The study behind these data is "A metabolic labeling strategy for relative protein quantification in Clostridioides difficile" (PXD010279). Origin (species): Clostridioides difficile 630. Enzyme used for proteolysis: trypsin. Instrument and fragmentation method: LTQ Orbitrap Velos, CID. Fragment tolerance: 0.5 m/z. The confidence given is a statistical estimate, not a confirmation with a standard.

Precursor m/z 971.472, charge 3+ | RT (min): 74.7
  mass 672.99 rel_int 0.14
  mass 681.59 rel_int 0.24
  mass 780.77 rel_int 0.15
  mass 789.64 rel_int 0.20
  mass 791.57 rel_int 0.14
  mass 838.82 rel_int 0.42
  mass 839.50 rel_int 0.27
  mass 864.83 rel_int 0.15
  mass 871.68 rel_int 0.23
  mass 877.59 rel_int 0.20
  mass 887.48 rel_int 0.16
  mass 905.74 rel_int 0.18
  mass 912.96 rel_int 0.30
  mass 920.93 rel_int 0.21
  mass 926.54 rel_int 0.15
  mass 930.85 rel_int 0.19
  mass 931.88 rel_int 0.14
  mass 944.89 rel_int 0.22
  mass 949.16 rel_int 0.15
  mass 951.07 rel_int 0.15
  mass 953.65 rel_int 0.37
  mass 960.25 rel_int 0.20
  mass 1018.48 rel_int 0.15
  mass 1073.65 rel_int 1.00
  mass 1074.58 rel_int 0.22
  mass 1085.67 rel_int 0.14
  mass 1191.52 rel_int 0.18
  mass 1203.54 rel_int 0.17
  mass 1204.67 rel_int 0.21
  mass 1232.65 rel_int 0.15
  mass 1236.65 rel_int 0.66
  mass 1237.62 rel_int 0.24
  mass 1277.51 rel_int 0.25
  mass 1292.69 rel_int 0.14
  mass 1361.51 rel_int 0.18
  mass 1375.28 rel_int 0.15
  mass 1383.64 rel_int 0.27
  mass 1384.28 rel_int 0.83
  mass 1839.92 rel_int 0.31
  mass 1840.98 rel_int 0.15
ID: IAGANASGDNLTFESEVYPVSLDAMNVK, probability 0.90
Chemical formula: C126H198N32O45S | Calculated monoisotopic mass: 2911.3910 Da | Explained intensity: 56% | Backbone bonds with an ion: 10 of 27 | Protein match: Oxidoreductase (CD630_16230, Q186H7) | Location: 748-775 | Organism: Clostridioides difficile | Neutral mass: 2911.394 Da | Residues the ladder does not order: I1-N10, L11-T12, S15-E16, P19-V20, S21-M25, N26-V27
Explained peaks: 681.59 (b14++), 789.64 (b16++), 838.82 (b17++), 871.68 (b10), 877.59 (y8), 905.74 (y16-H2O++), 960.25 (b19-H2O++), 1018.48 (b20++), 1073.65 (y10), 1074.58 (y10 isotope), 1085.67 (b12), 1204.67 (a13), 1232.65 (b13), 1236.65 (y11), 1237.62 (y11 isotope), 1277.51 (b25++), 1361.51 (b14), 1383.64 (b27++), 1839.92 (b18), 1840.98 (b18 isotope)